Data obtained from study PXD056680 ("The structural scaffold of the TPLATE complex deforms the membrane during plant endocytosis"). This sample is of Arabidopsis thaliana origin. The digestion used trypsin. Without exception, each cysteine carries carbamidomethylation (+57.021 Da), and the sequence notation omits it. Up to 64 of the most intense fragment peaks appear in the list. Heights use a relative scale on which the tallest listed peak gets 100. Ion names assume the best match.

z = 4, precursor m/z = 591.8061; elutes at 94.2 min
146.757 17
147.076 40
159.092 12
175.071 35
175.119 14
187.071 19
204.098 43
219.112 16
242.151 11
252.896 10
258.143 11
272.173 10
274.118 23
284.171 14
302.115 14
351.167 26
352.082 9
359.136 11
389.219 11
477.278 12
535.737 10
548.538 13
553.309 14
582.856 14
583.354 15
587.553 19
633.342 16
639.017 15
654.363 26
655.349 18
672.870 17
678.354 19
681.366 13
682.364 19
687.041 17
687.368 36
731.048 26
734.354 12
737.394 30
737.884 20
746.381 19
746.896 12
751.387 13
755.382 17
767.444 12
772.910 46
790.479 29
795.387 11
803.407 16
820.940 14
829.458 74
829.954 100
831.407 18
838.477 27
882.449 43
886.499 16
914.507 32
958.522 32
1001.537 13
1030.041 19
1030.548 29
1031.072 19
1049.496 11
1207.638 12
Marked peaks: 147.08: a2+, 175.07: b2+, 258.14: int SGI, 284.17: y2+, 553.31: y14+++, 587.55: precursor-NH3++++, 639.02: y17+++, 654.36: y5+, 672.87: y11++, 687.04: y19+++, 737.39: y12++, 767.44: y6+, 772.91: y13++, 820.94: y14-NH3++, 829.46: y14++, 829.95: y14++ 13C, 838.48: y7+, 914.51: y16++, 1001.54: y18++, 1030.04: y19++, 1030.55: y19++ 13C
Match: SSMGSSGILAEHQLQALLQEHK
Chance of being right: 99%
Modified residues: none
Theoretical neutral mass: 2363.1903 Da
Precursor error: +2.1 ppm
Bond coverage: 13 of 21
Neutral mass: 2363.195 Da
Peptide ends: one end was not made by the enzyme